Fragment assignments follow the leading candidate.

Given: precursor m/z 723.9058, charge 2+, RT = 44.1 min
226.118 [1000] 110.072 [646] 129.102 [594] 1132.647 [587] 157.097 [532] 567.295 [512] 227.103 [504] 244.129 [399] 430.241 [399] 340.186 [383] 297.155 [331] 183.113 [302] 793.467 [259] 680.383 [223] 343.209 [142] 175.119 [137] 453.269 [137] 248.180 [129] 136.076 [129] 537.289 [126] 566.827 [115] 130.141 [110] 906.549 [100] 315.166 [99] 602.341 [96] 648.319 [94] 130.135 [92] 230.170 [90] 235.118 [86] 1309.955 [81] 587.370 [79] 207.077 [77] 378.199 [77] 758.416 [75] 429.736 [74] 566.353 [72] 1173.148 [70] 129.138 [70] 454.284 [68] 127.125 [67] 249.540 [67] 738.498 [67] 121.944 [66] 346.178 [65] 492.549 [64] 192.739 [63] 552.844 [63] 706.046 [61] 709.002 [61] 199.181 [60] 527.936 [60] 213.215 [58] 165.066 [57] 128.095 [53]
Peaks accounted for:
y_1 +R	175.119
y_3 +PA	343.209
y_4 +S	430.241
y_5 +H	567.295
y_6 +L	680.383
y_7 +L	793.467
y_8 +L	906.549
y_10 +PE	1132.647
y_10^2	566.827
y_11^2 +A	602.341
b_1 +(carb)-I	157.097
b_2 +S	244.129
b_3 +A	315.166
b_2-18	226.118
b_3-18	297.155
a_1	129.102
int(PE)	227.103
int(PEL)	340.186
int(PELL)	453.269
int(PELLL)	566.353
imm. H	110.072
Proposed peptide: (carb)-ISAPELLLHSPAR
How sure: 99%
Alternative assignments: none found
Modified residues: carbamylation on the N-terminus; Elemental formula: C64H107N19O19; Calculated monoisotopic mass: 1445.7991 Da; Precursor mass error: -1.4 ppm; Bond coverage: 10 of 12; Species: Homo sapiens

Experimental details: In terms of species, the sample is from Homo sapiens. FASP tryptic digestion, TMT-10plex labelling, pooled and separated by HiRIEF isoelectric focusing (IPG strips), fractions run on nano C18 LC with Q Exactive, HCD MS/MS top 5. Recorded for this sample: strain: U1810; material: lung cancer cell line cells; time: 32 h after transfection; method: TMT-10plex, HiRIEF, Q Exactive. Digestion: trypsin. The spectra were recorded with HCD fragmentation.